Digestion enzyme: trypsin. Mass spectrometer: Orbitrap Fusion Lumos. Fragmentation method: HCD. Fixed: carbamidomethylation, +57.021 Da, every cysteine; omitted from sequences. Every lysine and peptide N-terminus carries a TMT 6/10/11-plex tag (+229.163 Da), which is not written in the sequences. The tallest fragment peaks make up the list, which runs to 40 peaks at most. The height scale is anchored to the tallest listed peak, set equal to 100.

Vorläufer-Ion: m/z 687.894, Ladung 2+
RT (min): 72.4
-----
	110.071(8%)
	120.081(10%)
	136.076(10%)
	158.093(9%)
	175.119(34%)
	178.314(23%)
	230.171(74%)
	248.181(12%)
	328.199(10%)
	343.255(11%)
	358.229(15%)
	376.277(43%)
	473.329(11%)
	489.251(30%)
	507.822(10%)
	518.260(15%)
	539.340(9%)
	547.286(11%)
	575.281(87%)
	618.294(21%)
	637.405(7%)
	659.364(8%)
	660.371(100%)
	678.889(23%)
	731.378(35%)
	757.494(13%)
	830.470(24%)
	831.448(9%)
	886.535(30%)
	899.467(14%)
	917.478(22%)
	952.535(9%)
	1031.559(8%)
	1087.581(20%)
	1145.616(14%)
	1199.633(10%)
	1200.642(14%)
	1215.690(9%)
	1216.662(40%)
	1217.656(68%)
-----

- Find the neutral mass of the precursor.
  Applying (m/z − 1.00728) × 2 yields 1373.773 Da.

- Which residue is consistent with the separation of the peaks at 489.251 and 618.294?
  With a residue mass of 129.043, glutamate (E) matches the gap of 129.043.

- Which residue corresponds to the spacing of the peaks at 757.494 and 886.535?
  The gap comes to 129.041. The residue that fits is glutamate (E), residue mass 129.043.

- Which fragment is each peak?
  y1 +R 175.119 | y7 757.494 | y8 +E 886.535 | b3 +GSD 489.251 | b4 +E 618.294 | b5 +L 731.378 | b7 +VS 917.478 | b9 +LG 1087.581 | y1-NH3 158.093 | y3-NH3 328.199 | b7-H2O 899.467 | prec-H2O 2+ 678.889 | whole tag 230.171

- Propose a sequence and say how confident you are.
  GSDELVSLGLR (99%)

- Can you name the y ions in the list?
  y1, y7 and y8.

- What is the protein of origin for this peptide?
  (thale cress) hypothetical protein (AT9943_LOCUS17649, A0A7G2F699), residues 1198 to 1208 (shared; other genes: 10).